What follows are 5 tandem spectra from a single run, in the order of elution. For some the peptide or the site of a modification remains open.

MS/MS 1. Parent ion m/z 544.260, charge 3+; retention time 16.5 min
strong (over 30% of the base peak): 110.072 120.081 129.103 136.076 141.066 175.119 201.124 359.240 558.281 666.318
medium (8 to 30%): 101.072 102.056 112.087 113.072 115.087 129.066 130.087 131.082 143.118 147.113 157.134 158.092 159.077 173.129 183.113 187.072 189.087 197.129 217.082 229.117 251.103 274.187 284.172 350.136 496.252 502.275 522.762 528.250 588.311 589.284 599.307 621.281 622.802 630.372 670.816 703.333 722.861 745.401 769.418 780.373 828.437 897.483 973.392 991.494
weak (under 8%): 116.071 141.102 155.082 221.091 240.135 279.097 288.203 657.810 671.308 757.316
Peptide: ADLSEAANRN[Deamidated]NDALR
How sure: likely
Peak annotations: y1 at 175.119; y2 at 288.203; y3 at 359.240; y5 at 588.311; y6 at 703.333; y9^2 at 522.762; y10^2 at 558.281; y11^2 at 622.802; y12^2 at 666.318; y13^2 at 722.861; y14^2 at 780.373; b2 at 187.072; y1-NH3 at 158.092; y12-NH3^2 at 657.810; a2 at 159.077; Imm-E at 102.056; Imm-R-NH3 at 112.087

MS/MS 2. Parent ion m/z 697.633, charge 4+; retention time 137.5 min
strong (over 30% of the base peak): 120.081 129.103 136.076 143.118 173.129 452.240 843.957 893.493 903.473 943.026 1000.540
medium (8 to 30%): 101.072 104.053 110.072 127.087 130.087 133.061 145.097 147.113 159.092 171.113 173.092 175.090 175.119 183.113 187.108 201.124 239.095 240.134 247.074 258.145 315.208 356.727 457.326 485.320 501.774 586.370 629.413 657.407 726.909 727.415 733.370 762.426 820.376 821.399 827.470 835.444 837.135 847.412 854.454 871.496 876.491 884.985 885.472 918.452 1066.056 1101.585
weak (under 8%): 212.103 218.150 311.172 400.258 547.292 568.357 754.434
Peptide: RKTVTAMDVVYALKRQGRTLYGFGG
How sure: probable
Peak annotations: y2 at 133.061; y13^2 at 726.909; y14^2 at 762.426; y15^2 at 843.957; y16^2 at 893.493; y17^2 at 943.026; y18^2 at 1000.540; y19^2 at 1066.056; y20^2 at 1101.585; b4 at 485.320; b5 at 586.370; b6 at 657.407; b8 at 903.473; b8^2 at 452.240; b9^2 at 501.774; y15-NH3^2 at 835.444; y16-NH3^2 at 884.985; b5-H2O at 568.357; a4 at 457.326; a6 at 629.413; TA-CO internal at 145.097; TA internal at 173.092; TV-CO internal at 173.129; TV-H2O internal at 183.113; TV internal at 201.124; MD internal at 247.074; Imm-Q at 101.072; Imm-M at 104.053; Imm-F at 120.081; Imm-Y at 136.076; y13^2+i at 727.415

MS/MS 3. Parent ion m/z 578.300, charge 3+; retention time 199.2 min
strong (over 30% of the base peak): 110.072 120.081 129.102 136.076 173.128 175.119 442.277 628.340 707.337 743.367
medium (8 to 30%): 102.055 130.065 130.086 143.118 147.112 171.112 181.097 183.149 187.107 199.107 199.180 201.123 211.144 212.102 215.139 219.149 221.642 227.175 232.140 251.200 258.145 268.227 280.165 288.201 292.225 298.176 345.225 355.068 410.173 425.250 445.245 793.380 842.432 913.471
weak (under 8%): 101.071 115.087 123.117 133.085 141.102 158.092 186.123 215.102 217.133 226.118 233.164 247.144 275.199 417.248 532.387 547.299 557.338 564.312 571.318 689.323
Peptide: PTVFFDIAVDGEPLGR
How sure: confident
Peak annotations: y1 at 175.119; y2 at 232.140; y3 at 345.225; y4 at 442.277; y4^2 at 221.642; y5 at 571.318; y6 at 628.340; y7 at 743.367; y8 at 842.432; y9 at 913.471; b2 at 199.107; b3 at 298.176; b4 at 445.245; b6 at 707.337; y1-NH3 at 158.092; y4-NH3 at 425.250; b2-H2O at 181.097; b3-H2O at 280.165; b6-H2O at 689.323; a2 at 171.112; a4 at 417.248; TV-CO internal at 173.128; PL-CO internal at 183.149; VD-CO internal at 187.107; TV internal at 201.123; PL internal at 211.144; VD internal at 215.102; VF-CO internal at 219.149; VF internal at 247.144; FFD internal at 410.173; Imm-E at 102.055; Imm-F at 120.081

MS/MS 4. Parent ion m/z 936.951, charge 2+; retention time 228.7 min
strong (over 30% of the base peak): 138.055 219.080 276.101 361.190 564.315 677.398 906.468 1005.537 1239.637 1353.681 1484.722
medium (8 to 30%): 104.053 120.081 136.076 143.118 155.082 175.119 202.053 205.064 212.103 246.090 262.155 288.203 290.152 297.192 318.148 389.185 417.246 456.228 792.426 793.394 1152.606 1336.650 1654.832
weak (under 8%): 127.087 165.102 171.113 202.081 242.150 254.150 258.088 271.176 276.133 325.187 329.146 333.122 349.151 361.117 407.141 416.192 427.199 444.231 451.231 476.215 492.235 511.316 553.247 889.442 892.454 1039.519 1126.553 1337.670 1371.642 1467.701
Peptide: AM[Oxidation]GIMNSFVNDIFERI
How sure: confident
Peak annotations: y2 at 288.203; y3 at 417.246; y4 at 564.315; y5 at 677.398; y6 at 792.426; y7 at 906.468; y8 at 1005.537; y9 at 1152.606; y10 at 1239.637; y11 at 1353.681; y12 at 1484.722; y14 at 1654.832; b2 at 219.080; b3 at 276.101; b4 at 389.185; y2-NH3 at 271.176; y7-NH3 at 889.442; y11-NH3 at 1336.650; y12-NH3 at 1467.701; b2-CH4SO at 155.082; b3-CH4SO at 212.103; b3-H2O at 258.088; b4-CH4SO at 325.187; b5-CH4SO at 456.228; a4 at 361.190; GI-CO internal at 143.118; GI internal at 171.113; NS internal at 202.081; M[Oxidation]G internal at 205.064; MN internal at 246.090; M[Oxidation]GI internal at 318.148; VND internal at 329.146; MNS internal at 333.122; NSF internal at 349.151; FVND internal at 476.215; Imm-M at 104.053; Imm-F at 120.081

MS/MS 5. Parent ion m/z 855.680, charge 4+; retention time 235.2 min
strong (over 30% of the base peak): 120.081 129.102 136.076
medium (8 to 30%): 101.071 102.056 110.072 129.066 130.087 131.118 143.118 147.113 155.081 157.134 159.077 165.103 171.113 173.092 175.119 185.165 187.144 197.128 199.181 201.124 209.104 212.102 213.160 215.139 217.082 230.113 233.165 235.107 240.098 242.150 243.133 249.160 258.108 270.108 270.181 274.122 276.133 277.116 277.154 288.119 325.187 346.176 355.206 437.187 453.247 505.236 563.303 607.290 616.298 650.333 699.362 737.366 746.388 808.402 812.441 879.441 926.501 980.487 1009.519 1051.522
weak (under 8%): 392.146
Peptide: VRDIKEKLC[Carbamidomethyl]YVALDFEQEMATAASSSSLEK picked at isotope +1
How sure: probable
Peak annotations: y1 at 147.113; y5 at 563.303; y6 at 650.333; y7 at 737.366; y8 at 808.402; y9 at 879.441; y10 at 980.487; y11 at 1051.522; y1-H2O at 129.102; y1-NH3 at 130.087; AAS-H2O internal at 212.102; AAS internal at 230.113; DFE internal at 392.146; LC[Carbamidomethyl]Y internal at 437.187; Imm-Q at 101.071; Imm-E at 102.056; Imm-Y at 136.076

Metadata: Derived from Homo sapiens. Experimental condition: material: peripheral blood mononuclear cells; treatment: inflammatory stimulation; extract: nuclear proteins; method: Q Exactive LC-MS/MS. Fragmentation technique: HCD.